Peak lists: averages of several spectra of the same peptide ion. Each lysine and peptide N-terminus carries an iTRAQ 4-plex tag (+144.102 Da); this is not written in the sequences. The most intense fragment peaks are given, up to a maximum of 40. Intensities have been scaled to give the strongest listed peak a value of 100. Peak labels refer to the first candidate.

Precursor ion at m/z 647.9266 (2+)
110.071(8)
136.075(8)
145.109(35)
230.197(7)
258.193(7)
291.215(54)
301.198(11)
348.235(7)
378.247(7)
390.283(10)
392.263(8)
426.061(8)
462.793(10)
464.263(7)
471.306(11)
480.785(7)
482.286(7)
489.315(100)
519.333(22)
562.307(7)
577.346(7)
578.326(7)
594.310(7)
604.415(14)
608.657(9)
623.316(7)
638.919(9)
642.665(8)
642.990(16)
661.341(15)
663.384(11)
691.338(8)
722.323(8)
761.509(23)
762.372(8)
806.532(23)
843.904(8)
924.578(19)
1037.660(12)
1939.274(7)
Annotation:
y1: 291.215
y2: 392.263
y3: 489.315
y4: 761.509
y5: 924.578
y5^2+: 462.793
y6: 1037.660
y6^2+: 519.333
b1: 258.193
b4: 806.532
y3-H2O: 471.306
a1: 230.197
p-H2O^2+: 638.919
Y immonium: 136.075
cleaved tag: 145.109
Possible sequences:
#1 IIYKPTK (almost certain)
Chemical formula: C54[13C]9H107N12[15N]3O13; Residues the ladder does not order: none

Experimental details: Organism of origin: Plasmodium falciparum. The experiment used HCD for fragmentation.